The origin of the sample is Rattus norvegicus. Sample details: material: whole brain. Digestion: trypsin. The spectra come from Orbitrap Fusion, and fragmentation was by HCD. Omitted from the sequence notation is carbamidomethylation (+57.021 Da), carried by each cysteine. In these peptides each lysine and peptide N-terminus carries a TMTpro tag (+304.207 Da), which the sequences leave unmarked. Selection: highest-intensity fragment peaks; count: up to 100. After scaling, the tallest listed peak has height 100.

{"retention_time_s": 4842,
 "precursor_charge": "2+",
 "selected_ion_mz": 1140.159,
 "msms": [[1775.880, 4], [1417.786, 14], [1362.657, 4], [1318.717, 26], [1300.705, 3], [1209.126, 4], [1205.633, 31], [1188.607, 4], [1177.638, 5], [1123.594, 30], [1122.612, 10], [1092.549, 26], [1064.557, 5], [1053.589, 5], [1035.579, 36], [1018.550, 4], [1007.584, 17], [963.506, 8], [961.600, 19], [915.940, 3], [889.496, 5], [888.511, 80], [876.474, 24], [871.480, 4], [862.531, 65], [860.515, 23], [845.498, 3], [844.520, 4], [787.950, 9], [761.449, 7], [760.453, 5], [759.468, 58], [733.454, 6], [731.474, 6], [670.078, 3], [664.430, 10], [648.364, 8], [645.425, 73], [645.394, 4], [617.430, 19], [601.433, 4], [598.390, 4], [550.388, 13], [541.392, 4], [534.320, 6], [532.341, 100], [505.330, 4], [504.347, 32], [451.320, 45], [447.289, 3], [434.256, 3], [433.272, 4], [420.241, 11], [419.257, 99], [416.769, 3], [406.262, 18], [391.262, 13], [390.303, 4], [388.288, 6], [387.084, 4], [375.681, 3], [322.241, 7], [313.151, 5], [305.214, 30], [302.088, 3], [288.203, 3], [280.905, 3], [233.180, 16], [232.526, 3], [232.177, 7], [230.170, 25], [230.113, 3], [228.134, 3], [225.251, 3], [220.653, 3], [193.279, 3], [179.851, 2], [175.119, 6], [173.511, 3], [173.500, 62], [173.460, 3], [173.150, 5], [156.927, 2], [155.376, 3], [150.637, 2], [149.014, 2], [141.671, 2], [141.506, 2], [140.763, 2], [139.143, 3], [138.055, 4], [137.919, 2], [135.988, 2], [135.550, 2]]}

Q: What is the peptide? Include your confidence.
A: TQNLDSELIVPTNVK (confidence 99%)

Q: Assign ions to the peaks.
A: {"whole tag": 305.214, "int PTN": 313.151, "b1": 406.262, "y1": 451.320, "b2": 534.320, "y2": 550.388, "b3": 648.364, "y3": 664.430, "a4": 733.454, "b4": 761.449, "y5-H2O": 844.520, "y5-NH3": 845.498, "y5": 862.531, "b5": 876.474, "y6": 961.600, "b6": 963.506, "a7": 1064.557, "b7": 1092.549, "a8": 1177.638, "b8-NH3": 1188.607, "b8": 1205.633, "b9-H2O": 1300.705, "b9": 1318.717, "b10": 1417.786}

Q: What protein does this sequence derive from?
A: Pleckstrin homology domain interacting protein (Phip, F1M3B3), residues 1731 to 1745 (not unique: other genes encoding it, 1).